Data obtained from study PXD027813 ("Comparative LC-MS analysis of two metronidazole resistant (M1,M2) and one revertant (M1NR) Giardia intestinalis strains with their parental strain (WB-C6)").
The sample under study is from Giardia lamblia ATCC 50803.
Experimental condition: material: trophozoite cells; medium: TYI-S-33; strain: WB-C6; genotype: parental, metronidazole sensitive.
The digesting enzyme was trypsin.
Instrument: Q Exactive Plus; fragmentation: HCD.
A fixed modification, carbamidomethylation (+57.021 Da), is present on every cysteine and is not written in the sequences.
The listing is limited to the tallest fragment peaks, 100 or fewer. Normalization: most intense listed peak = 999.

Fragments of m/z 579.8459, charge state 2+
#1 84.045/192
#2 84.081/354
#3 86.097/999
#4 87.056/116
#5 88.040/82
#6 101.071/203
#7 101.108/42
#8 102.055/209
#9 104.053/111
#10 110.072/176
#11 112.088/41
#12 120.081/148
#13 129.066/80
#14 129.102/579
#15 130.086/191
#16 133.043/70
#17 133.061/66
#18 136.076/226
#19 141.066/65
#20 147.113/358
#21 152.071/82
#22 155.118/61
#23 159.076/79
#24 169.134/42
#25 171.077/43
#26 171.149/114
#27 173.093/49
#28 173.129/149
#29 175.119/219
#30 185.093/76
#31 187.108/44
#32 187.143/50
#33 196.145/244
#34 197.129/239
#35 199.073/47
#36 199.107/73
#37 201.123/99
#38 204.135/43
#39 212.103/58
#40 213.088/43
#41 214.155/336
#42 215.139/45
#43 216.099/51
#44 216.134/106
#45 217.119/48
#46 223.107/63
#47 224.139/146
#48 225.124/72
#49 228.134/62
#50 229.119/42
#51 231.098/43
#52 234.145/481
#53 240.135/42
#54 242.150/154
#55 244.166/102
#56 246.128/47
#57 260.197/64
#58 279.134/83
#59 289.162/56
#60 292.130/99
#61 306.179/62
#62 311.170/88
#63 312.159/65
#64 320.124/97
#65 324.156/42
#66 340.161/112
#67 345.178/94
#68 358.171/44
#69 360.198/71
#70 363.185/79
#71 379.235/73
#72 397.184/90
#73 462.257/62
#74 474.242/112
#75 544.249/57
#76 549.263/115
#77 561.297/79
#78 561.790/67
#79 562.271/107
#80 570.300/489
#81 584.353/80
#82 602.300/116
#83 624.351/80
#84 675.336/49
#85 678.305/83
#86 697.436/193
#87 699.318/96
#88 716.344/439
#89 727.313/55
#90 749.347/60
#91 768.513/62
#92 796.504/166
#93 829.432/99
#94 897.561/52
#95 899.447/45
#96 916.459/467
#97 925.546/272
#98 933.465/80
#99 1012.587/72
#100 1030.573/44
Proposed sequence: RLQSVIVESK - very strong
Elemental formula: C50H91N15O16
Monoisotopic mass: 1157.6768 Da
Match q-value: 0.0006
Protein match: Ribosomal protein S9 (GL50803_004547, A8BKS8)
Taxon: Giardia intestinalis
Marked peaks: y1 = 147.11, y2 = 234.15, y3 = 363.19, y4 = 462.26, b5 = 584.35, b6 = 697.44, b7 = 796.50, b8 = 925.55, b9 = 1012.59, y1-H2O = 129.10, y1-NH3 = 130.09, y2-H2O = 216.13, y2-NH3 = 217.12, y3-H2O = 345.18, a7 = 768.51, imm(E-H2O) = 84.05, imm(K-NH3) = 84.08, imm(L/I) = 86.10, imm(Q) = 101.07, imm(K) = 101.11, imm(E) = 102.06, imm(R-NH3) = 112.09
Another precursor seems to contribute: QLSINQNANR/2 at m/z 579.30, with y1 = 175.12, b2 = 242.15, y2 = 289.16, y3 = 360.20, y4 = 474.24, y5 = 602.30, y6 = 716.34, y7 = 829.43, y8 = 916.46